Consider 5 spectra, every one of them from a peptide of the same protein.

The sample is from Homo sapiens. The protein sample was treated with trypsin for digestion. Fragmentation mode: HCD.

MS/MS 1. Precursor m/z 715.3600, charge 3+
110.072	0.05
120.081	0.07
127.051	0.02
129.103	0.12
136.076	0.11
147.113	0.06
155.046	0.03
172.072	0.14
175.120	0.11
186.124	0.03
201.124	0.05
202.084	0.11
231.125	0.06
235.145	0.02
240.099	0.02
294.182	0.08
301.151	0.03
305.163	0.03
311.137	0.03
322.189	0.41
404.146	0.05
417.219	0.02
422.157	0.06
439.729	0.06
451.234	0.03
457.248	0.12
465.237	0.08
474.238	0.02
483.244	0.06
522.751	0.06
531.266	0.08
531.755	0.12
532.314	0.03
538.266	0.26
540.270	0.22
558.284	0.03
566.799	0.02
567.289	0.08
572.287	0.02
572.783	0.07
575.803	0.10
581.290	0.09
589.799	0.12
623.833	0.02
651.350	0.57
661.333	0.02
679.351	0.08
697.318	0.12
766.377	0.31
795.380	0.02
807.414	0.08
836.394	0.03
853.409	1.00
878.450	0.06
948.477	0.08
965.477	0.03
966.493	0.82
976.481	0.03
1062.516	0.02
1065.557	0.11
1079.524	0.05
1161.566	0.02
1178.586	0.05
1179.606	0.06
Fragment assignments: y1 = 175.120 | y2 = 322.189 | y3 = 451.234 | y4 = 538.266 | y5 = 651.350 | y6 = 766.377 | y7 = 853.409 | y8 = 966.493 | y9 = 1065.557 | y10 = 1179.606 | b2 = 172.072 | b6 = 679.351 | b7 = 807.414 | b8 = 878.450 | b8²⁺ = 439.729 | b9 = 965.477 | b9²⁺ = 483.244 | b10 = 1079.524 | b10²⁺ = 540.270 | b11 = 1178.586 | b11²⁺ = 589.799 | y2-NH3 = 305.163 | y8-H2O = 948.477 | b2-NH3 = 155.046 | b9-H2O²⁺ = 474.238 | b10-H2O²⁺ = 531.266 | b10-NH3²⁺ = 531.755 | b11-NH3 = 1161.566 | b11-NH3²⁺ = 581.290 | b18-H2O²⁺ = 976.481 | internal LS = 201.124 | internal SN = 202.084 | internal SNV = 301.151 | imm H = 110.072 | imm F = 120.081
Peptide: GNLKHEQASNVLSDISEFR - 0.90

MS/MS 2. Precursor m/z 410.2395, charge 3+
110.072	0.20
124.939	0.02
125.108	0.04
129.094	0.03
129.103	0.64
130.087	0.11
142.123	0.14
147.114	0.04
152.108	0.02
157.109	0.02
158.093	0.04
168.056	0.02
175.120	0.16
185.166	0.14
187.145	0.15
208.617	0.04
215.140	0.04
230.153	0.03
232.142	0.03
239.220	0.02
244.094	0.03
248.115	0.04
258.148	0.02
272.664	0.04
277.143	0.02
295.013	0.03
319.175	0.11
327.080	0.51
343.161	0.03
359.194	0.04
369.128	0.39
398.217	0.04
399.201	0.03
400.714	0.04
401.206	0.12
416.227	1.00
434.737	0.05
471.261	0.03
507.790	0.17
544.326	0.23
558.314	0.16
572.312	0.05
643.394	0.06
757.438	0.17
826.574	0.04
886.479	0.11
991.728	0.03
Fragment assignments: y1 = 175.120 | y2 = 232.142 | y3 = 319.175 | y4 = 416.227 | y4²⁺ = 208.617 | y5 = 544.326 | y5²⁺ = 272.664 | y6 = 643.394 | y7 = 757.438 | y8 = 886.479 | y9²⁺ = 507.790 | y10²⁺ = 558.314 | b2 = 215.140 | y1-H2O = 157.109 | y1-NH3 = 158.093 | y4-H2O = 398.217 | y4-NH3 = 399.201 | y8-H2O²⁺ = 434.737 | a2 = 187.145 | internal TK = 230.153 | internal EN = 244.094 | internal KE = 258.148 | internal ENV = 343.161 | internal TKE = 359.194 | internal KENV = 471.261
Peptide: LTKENVKPSGR - 0.99

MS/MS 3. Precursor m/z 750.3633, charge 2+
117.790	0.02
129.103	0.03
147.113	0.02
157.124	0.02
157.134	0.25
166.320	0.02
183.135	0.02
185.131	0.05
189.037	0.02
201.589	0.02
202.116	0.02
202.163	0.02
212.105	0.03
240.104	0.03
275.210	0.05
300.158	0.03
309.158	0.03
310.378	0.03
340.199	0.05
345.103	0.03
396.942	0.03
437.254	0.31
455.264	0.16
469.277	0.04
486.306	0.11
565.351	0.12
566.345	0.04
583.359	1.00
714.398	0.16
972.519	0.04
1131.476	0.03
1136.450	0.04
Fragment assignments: y1 = 147.113 | y2 = 275.210 | y4 = 486.306 | y5 = 583.359 | y6 = 714.398 | b2 = 185.131 | b3 = 300.158 | y1-H2O = 129.103 | y4-NH3 = 469.277 | a2 = 157.134 | internal PN = 212.105 | internal PPN = 309.158 | internal PNK = 340.199 | internal DDN = 345.103 | internal PPNK = 437.254
Peptide: AIDDNQEMPPNKK - 0.99

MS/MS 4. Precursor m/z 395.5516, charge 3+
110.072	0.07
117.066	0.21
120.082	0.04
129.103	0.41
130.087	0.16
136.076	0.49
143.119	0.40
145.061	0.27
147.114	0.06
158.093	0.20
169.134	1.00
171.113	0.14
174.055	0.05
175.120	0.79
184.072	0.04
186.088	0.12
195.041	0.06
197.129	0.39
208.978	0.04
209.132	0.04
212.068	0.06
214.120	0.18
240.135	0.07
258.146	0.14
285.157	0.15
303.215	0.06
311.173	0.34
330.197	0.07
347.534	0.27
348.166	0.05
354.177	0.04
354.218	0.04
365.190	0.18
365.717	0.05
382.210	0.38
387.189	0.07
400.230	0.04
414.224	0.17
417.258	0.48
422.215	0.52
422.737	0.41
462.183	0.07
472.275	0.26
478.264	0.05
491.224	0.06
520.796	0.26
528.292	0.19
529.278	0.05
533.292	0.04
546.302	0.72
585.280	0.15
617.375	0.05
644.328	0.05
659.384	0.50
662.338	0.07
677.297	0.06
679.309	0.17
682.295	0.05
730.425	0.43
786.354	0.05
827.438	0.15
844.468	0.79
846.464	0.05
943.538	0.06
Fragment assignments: y1 = 175.120 | y2 = 303.215 | y3 = 417.258 | y3²⁺ = 209.132 | y4 = 546.302 | y5 = 659.384 | y5²⁺ = 330.197 | y6 = 730.425 | y6²⁺ = 365.717 | y7 = 844.468 | y7²⁺ = 422.737 | y8 = 943.538 | y8²⁺ = 472.275 | y9²⁺ = 520.796 | y9³⁺ = 347.534 | b2 = 145.061 | y1-NH3 = 158.093 | y3-NH3 = 400.230 | y4-H2O = 528.292 | y4-NH3 = 529.278 | y7-NH3 = 827.438 | y7-NH3²⁺ = 414.224 | a2 = 117.066 | a3 = 214.120 | internal PV-CO = 169.134 | internal NA = 186.088 | internal PV = 197.129 | internal VNA = 285.157 | internal PVN = 311.173 | internal PVNA = 382.210
Peptide: GSPVNALQ[+0.9840]NKR - 0.99

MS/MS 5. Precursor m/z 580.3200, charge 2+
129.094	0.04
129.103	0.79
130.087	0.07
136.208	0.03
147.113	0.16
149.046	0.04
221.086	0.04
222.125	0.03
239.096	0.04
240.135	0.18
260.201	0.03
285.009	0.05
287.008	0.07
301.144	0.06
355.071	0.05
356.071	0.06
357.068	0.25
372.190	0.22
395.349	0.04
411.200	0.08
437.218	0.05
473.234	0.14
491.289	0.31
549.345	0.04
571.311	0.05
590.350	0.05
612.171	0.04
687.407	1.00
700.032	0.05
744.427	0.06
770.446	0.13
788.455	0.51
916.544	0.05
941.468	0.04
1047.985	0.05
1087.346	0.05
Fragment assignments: y1 = 147.113 | y2 = 260.201 | y5 = 491.289 | y6 = 590.350 | y7 = 687.407 | y8 = 788.455 | y9 = 916.544 | b4 = 372.190 | b5 = 473.234 | y1-H2O = 129.103 | y1-NH3 = 130.087 | y8-H2O = 770.446 | precursor-H2O²⁺ = 571.311
Peptide: GGEKTPVSGSLK - 0.99

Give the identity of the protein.
THO complex subunit 2 (THOC2, Q8NI27).